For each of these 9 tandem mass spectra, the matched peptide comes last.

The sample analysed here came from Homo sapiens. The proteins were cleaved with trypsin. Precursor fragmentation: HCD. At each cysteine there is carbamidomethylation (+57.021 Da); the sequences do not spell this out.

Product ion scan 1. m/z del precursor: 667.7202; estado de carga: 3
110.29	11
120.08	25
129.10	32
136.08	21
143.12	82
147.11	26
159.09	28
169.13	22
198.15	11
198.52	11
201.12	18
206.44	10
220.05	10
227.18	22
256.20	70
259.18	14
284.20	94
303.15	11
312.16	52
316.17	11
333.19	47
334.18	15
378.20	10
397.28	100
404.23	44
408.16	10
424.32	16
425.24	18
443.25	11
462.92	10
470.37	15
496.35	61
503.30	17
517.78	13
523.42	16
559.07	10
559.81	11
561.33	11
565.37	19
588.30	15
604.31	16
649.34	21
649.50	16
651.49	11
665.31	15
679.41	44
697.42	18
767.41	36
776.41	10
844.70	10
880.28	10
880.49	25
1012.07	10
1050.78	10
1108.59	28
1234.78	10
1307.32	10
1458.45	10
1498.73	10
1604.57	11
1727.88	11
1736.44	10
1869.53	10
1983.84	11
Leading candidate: [Carbamyl]-LLIVTNPVDILTYVAWK
How sure: secure
Also possible: none close
Modified residues: carbamylation on the N-terminus; Chemical formula: C96H153N21O25
Assignments:
312.16: internal PVD
333.19: y2
679.41: b6-H2O
404.23: y3
767.41: y6
129.10: a1
159.09: imm(W)
1108.59: y9
147.11: y1
880.49: y7
649.34: y5-NH3
136.08: imm(Y)
565.37: b5-H2O
425.24: internal PVDI
697.42: b6
503.30: y4
334.18: internal YVA
443.25: internal DILT
316.17: y2-NH3
378.20: internal LTY

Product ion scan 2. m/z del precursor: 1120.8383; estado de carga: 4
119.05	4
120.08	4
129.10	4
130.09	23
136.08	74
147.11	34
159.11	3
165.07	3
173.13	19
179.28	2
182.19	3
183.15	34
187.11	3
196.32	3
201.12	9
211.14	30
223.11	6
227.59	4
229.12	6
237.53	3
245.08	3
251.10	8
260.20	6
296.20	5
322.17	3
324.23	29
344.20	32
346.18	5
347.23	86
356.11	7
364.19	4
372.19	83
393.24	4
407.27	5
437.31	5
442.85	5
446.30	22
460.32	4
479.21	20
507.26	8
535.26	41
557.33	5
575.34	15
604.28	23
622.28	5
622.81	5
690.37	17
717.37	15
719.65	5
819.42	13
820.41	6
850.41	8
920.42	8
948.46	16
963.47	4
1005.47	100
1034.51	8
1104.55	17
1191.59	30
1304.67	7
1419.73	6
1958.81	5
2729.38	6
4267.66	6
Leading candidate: [Gln->pyro-Glu]-QFIYSLDLAQLFIWVLREYNEVEPIILSVGEEDEVSIK
How sure: probable
Also possible: none close
Modified residues: cyclisation to pyroglutamate on the N-terminus; Chemical formula: C210H319N45O63
Assignments:
1005.47: y9
347.23: y3
372.19: b3
136.08: imm(Y)
535.26: b4
147.11: y1
183.15: internal PI-CO
344.20: a3
1191.59: y11
211.14: internal PI
324.23: internal PII
130.09: y1-NH3
604.28: b5-H2O
446.30: y4
479.21: internal YSLD
173.13: internal SL-CO
690.37: y6
1104.55: y10
948.46: y8
717.37: b6-H2O
575.34: y5
819.42: y7
201.12: internal SL
1034.51: b9
251.10: internal YS
507.26: a4
850.41: b7
1304.67: y12
260.20: y2
229.12: internal LD
223.11: internal YS-CO
622.28: b5
437.31: internal PIIL
557.33: y5-H2O
346.18: internal IYS-H2O
963.47: b8
129.10: y1-H2O
364.19: internal IYS
120.08: imm(F)
187.11: internal SV
159.11: internal SV-CO
245.08: internal ED

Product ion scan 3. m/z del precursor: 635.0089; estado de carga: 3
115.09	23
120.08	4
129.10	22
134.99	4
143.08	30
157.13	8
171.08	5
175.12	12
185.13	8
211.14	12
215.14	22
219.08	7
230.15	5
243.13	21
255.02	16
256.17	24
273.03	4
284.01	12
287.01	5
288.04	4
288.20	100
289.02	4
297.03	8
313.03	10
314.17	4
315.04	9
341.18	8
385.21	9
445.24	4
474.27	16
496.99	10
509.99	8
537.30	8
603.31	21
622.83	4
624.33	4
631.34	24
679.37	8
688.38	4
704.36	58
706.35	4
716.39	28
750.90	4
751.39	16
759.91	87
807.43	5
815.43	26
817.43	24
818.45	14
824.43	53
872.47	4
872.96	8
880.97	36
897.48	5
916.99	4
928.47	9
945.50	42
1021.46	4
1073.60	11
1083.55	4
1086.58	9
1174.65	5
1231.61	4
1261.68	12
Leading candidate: AALESGISTKQLTEADLR
How sure: secure
Also possible: none close
Modified residues: none; Chemical formula: C80H139N23O30
Assignments:
288.20: y2
759.91: y14²⁺
704.36: y6
824.43: y15²⁺
945.50: y8
880.97: y16²⁺
143.08: b2
716.39: y13²⁺
815.43: y15-H2O²⁺
256.17: b3
631.34: y11²⁺
817.43: y7
115.09: a2
215.14: internal LT
603.31: y5
243.13: internal LE
474.27: y4
751.39: y14-NH3²⁺
1261.68: y11
175.12: y1
1073.60: y9
385.21: b4
1086.58: b11
928.47: y8-NH3
157.13: internal AL-CO
185.13: internal AL
537.30: y9²⁺
679.37: y12-NH3²⁺
230.15: internal TK
1174.65: y10
622.83: y11-NH3²⁺
750.90: b15²⁺
624.33: b7-H2O
872.47: y16-NH3²⁺
445.24: internal STKQ
314.17: internal ALE

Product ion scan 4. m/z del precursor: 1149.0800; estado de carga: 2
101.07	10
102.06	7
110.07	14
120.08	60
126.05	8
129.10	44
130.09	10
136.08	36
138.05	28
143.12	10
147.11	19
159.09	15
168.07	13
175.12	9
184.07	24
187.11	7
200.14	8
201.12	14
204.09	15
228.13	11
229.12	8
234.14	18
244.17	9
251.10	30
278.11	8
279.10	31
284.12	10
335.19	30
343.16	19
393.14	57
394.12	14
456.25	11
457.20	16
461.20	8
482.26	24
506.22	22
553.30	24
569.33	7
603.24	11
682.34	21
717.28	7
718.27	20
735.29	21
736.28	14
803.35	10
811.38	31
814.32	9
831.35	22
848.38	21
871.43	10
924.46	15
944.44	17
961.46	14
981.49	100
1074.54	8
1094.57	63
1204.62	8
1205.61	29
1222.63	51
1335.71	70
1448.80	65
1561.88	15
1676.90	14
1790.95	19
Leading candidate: DYNLNDILLQLGIEEAFTSK at M+1
How sure: probable
Also possible: none close
Modified residues: none; Chemical formula: C103H162N24O35
Assignments:
981.49: y9
1335.71: y12
1448.80: y13
1094.57: y10
120.08: imm(F)
393.14: b3
1222.63: y11
129.10: y1-H2O
136.08: imm(Y)
811.38: y7
279.10: b2
335.19: y3
251.10: a2
1205.61: y11-NH3
482.26: y4
553.30: y5
831.35: b7-NH3
506.22: b4
682.34: y6
848.38: b7
735.29: b6
718.27: b6-NH3
343.16: internal LND
1790.95: y16
147.11: y1
234.14: y2
944.44: b8-NH3
457.20: internal NLND
924.46: y8
1561.88: y14
1676.90: y15
201.12: internal DI-CO
961.46: b8
228.13: internal NL
456.25: internal LNDI
603.24: b5-NH3
130.09: y1-NH3
101.07: imm(Q)
200.14: internal NL-CO
278.11: internal YN
1074.54: b9
1204.62: y11-H2O
229.12: internal DI
102.06: imm(E)
717.28: b6-H2O

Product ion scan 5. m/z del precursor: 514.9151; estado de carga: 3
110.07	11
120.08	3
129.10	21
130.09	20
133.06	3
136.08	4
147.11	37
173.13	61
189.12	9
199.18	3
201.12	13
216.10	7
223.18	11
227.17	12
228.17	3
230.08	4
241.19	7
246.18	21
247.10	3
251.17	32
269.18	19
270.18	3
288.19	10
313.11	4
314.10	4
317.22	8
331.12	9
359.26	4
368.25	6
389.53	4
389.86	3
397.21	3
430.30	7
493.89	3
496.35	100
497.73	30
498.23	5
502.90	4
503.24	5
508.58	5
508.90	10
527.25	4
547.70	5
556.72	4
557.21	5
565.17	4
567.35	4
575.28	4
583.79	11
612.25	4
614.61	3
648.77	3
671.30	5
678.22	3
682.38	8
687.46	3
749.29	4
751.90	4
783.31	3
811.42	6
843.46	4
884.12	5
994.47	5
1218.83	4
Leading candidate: [Acetyl]-SLTSDWEDHLAVK
How sure: probable
Also possible: none close
Modified residues: acetylation on the N-terminus; Chemical formula: C68H103N17O24
Assignments:
147.11: y1
246.18: y2
129.10: y1-H2O
130.09: y1-NH3
110.07: imm(H)
317.22: y3
682.38: y6
430.30: y4
811.42: y7
567.35: y5
228.17: y2-H2O
397.21: y7-H2O²⁺

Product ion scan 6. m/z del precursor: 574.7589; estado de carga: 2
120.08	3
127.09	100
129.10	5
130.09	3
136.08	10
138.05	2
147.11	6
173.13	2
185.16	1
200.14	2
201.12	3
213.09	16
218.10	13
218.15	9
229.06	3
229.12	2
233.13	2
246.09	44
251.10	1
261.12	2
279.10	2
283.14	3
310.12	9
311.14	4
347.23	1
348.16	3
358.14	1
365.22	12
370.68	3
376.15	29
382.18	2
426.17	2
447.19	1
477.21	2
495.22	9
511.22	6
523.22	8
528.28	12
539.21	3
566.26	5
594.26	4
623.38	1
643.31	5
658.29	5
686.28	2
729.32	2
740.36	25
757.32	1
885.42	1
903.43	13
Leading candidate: [Carbamyl]-AMYPDYFAK
How sure: secure
Also possible: none close
Modified residues: carbamylation on the N-terminus; Chemical formula: C54H73N11O15S
Assignments:
246.09: b2
376.15: internal YPD
740.36: y6
903.43: y7
218.10: a2
528.28: y4
365.22: y3
136.08: imm(Y)
218.15: y2
523.22: internal PDYF
147.11: y1
129.10: y1-H2O
643.31: y5
594.26: internal PDYFA
539.21: internal YPDY
120.08: imm(F)
201.12: y2-NH3
130.09: y1-NH3
370.68: y6²⁺
382.18: internal YFA
426.17: internal DYF
200.14: y2-H2O
885.42: y7-H2O

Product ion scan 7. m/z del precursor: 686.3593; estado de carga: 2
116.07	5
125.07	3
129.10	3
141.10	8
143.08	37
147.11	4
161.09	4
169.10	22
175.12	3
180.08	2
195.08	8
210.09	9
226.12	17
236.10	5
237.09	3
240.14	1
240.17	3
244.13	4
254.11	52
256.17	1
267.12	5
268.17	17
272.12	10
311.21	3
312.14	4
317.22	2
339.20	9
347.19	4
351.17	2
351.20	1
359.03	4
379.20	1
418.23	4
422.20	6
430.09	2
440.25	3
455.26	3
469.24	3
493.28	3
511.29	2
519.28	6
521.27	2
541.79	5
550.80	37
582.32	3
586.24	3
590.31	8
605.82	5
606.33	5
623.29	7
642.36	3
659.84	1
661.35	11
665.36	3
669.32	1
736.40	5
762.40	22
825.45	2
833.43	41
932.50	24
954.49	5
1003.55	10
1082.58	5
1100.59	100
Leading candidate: [Acetyl]-TQPAVATAATAAEK
How sure: secure
Also possible: none close
Modified residues: acetylation on the N-terminus; Chemical formula: C58H98N16O22
Assignments:
1100.59: y12
254.11: b2-H2O
833.43: y9
550.80: y12²⁺
143.08: internal AA
932.50: y10
762.40: y8
169.10: internal PA
226.12: internal QP
268.17: internal PAV
661.35: y7
1003.55: y11
272.12: b2
339.20: internal PAVA
590.31: y6
141.10: internal PA-CO
519.28: y5
422.20: b4-H2O
606.33: y13-H2O²⁺ isotope
541.79: y12-H2O²⁺
605.82: y13-H2O²⁺
954.49: b10
116.07: a1
1082.58: y12-H2O
347.19: y3
244.13: a2
418.23: y4
147.11: y1
129.10: y1-H2O
440.25: internal PAVAT
511.29: internal PAVATA
521.27: b5-H2O
351.17: b3-H2O

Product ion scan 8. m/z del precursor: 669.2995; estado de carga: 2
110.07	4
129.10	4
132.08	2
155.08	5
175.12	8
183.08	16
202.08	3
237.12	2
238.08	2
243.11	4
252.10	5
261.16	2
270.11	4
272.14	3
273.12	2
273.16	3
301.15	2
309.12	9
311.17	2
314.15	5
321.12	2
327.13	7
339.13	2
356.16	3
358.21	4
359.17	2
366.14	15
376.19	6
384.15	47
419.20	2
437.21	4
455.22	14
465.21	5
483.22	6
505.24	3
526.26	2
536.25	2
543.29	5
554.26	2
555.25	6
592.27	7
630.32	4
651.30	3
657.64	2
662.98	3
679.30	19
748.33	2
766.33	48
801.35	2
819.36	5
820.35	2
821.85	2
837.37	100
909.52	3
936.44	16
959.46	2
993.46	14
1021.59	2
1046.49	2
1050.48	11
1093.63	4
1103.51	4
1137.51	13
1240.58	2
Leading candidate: [Acetyl]-TGSGGVASSSESNR
How sure: secure
Also possible: none close
Modified residues: acetylation on the N-terminus; Chemical formula: C50H84N18O25
Assignments:
837.37: y8
766.33: y7
384.15: b5-H2O
679.30: y6
183.08: b2-H2O
936.44: y9
993.46: y10
1137.51: y12
1050.48: y11
175.12: y1
592.27: y5
327.13: b4-H2O
483.22: b6-H2O
376.19: y3
819.36: y8-H2O
270.11: b3-H2O
202.08: internal SN
272.14: y2-NH3
505.24: y4
820.35: y8-NH3
359.17: y3-NH3
554.26: b7-H2O
301.15: internal SGGV
748.33: y7-H2O

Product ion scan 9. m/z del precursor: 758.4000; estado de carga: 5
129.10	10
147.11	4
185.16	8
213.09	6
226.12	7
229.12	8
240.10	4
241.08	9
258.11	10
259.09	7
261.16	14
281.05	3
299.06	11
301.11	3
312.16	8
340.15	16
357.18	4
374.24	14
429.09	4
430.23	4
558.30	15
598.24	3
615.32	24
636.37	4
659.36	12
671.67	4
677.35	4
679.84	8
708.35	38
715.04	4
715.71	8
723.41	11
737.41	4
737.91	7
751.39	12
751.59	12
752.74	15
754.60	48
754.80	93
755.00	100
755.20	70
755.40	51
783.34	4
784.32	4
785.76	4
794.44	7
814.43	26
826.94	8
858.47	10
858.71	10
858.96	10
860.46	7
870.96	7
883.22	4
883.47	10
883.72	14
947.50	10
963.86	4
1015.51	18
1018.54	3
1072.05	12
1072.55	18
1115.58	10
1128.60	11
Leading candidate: QEVEEWVASGNKRPHLSVILVGENPASHSYVLNK at M+1
How sure: probable
Also possible: none close
Modified residues: none; Chemical formula: C168H264N48O52
Assignments:
755.00: parent-NH3⁵⁺ isotope
754.80: parent-NH3⁵⁺
755.20: parent-NH3⁵⁺ 2nd isotope
755.40: parent-NH3⁵⁺ 3rd isotope
754.60: parent-H2O⁵⁺
708.35: y13²⁺
814.43: y15²⁺
615.32: y11²⁺
1015.51: b18-NH3²⁺
1072.55: b19-NH3²⁺ isotope
340.15: b3-NH3
558.30: y10²⁺
374.24: y3
261.16: y2
1072.05: b19-NH3²⁺
1128.60: b20-NH3²⁺
723.41: y6
129.10: y1-H2O
258.11: b2
947.50: y8
1115.58: y10
241.08: b2-NH3
679.84: y12²⁺
229.12: internal EV
870.96: y16²⁺
860.46: y7
259.09: internal EE
636.37: y5
240.10: b2-H2O
147.11: y1
357.18: b3
783.34: b6-H2O
784.32: b6-NH3
1018.54: y9
301.11: internal GEN
598.24: b5-NH3